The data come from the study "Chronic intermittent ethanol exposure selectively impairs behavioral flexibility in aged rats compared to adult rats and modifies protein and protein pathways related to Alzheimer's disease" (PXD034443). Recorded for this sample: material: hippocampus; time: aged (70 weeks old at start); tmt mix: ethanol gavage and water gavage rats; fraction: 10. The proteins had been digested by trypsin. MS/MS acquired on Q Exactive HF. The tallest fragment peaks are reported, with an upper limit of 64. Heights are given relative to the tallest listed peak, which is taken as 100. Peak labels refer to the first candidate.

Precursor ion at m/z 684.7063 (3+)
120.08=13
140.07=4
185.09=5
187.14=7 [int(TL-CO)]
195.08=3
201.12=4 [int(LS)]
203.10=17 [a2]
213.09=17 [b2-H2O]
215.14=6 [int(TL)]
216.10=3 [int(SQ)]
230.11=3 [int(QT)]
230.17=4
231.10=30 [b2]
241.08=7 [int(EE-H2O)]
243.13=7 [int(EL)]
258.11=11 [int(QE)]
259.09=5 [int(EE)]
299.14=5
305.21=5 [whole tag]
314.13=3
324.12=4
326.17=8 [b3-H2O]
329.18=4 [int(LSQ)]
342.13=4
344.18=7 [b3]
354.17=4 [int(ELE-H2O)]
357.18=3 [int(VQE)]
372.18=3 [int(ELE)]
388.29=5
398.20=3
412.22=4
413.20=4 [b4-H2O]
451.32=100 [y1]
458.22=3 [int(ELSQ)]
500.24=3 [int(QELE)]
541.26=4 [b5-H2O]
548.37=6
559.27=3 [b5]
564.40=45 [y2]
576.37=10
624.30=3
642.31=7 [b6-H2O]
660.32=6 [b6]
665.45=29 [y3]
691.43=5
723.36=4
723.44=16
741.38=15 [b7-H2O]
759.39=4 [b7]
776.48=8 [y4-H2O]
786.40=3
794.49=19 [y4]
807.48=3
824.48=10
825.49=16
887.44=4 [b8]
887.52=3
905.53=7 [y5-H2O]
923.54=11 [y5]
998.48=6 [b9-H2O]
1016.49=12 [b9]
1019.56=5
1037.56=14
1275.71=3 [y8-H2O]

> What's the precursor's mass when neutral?
It comes to 2051.097 Da, via (m/z − 1.00728) × 3.

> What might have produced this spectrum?
TELSQTVQELEETLK(+304.21) (confidence 99%)

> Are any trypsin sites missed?
Count: 0.

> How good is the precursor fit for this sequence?
Theory gives m/z 684.7059; the error is then +0.6 ppm.

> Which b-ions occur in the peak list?
b2, b3, b5, b6, b7, b8 and b9.